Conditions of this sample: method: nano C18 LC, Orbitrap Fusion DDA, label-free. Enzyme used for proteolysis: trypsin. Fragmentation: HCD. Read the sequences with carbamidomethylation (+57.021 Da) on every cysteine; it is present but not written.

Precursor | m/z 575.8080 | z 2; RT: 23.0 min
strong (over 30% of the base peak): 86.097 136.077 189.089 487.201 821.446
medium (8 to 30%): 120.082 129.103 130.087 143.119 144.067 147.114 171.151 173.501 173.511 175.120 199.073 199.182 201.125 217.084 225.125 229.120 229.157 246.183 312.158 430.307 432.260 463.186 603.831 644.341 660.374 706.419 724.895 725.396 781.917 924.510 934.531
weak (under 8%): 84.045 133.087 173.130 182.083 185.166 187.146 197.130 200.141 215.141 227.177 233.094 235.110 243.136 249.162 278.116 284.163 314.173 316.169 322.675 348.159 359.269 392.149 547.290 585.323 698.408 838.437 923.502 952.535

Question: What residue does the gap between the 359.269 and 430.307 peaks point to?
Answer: They sit 71.038 apart, and that matches alanine (A) (residue mass 71.037).

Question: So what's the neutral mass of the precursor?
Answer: From (m/z − 1.00728) × 2 we get 1149.601 Da.

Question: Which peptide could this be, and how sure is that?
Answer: DTIDFEAIVK
How sure: 99%

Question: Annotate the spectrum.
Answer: 84.045 is imm. E-H2O; 86.097 is imm. L/I; 120.082 is imm. F; 129.103 is y1-H2O; 130.087 is y1-NH3; 147.114 is y1; 189.089 is a2; 199.073 is b2-H2O; 217.084 is b2; 229.157 is y2-NH3; 246.183 is y2; 312.158 is b3-H2O; 314.173 is int(EAI); 348.159 is int(FEA); 359.269 is y3; 392.149 is int(DFE); 430.307 is y4; 463.186 is int(DFEA); 706.419 is y6; 821.446 is y7; 934.531 is y8

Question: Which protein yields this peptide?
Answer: Isoleucine--tRNA ligase, cytoplasmic (ILS1, P09436), residues 1019 to 1028.

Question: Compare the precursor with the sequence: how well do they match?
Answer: The error is +8.4 ppm, given a calculated m/z of 575.8032.

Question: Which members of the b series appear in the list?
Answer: b2.